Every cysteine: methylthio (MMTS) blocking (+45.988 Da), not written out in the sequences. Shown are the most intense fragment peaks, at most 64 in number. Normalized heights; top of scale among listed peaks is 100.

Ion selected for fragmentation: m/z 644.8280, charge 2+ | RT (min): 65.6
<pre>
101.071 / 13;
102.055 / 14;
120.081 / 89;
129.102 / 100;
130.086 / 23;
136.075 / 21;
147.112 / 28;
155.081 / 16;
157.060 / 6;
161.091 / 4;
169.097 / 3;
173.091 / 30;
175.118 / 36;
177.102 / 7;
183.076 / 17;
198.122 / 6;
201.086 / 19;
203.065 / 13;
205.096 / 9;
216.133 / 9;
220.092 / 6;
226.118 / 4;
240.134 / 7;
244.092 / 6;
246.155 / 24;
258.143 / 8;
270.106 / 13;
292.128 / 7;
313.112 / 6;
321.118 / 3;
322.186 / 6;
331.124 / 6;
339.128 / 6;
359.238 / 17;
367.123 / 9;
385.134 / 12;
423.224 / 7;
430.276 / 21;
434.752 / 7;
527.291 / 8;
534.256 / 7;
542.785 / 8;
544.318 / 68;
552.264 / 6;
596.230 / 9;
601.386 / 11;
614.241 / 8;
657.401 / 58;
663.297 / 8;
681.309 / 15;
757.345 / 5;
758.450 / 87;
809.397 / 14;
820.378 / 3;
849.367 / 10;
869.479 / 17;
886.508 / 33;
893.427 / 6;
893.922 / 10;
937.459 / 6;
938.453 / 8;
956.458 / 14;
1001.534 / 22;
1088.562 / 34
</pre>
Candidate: EASDQTINALAR - 99%
Modified residues: none
Calculated mass: 1287.6419 Da
Share of listed intensity explained: 53%
Backbone bonds with an ion: 10 of 11
Source protein: IML2-like protein YKR018C (YKR018C, P36114)
Position in protein: 61-72
Precursor neutral mass: 1287.641 Da
Annotated peaks: 101.07 = immonium Q | 102.06 = a1 | 173.09 = a2 | 175.12 = y1 | 183.08 = b2-H2O | 201.09 = b2 | 203.07 = SD internal | 244.09 = DQ internal | 246.16 = y2 | 270.11 = b3-H2O | 313.11 = SDQ-H2O internal | 331.12 = SDQ internal | 359.24 = y3 | 385.13 = b4-H2O | 430.28 = y4 | 434.75 = y8-H2O^2 | 527.29 = y5-NH3 | 544.32 = y5 | 614.24 = b6-H2O | 657.40 = y6 | 758.45 = y7 | 869.48 = y8-NH3 | 886.51 = y8 | 1001.53 = y9 | 1088.56 = y10

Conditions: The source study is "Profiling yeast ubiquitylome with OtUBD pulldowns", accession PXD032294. Derived from Saccharomyces cerevisiae. Sample conditions: material: whole cell lysate, affinity pulldown eluate; medium: YPD; time: mid-exponential phase. The digest was prepared with trypsin. Spectra from Q Exactive.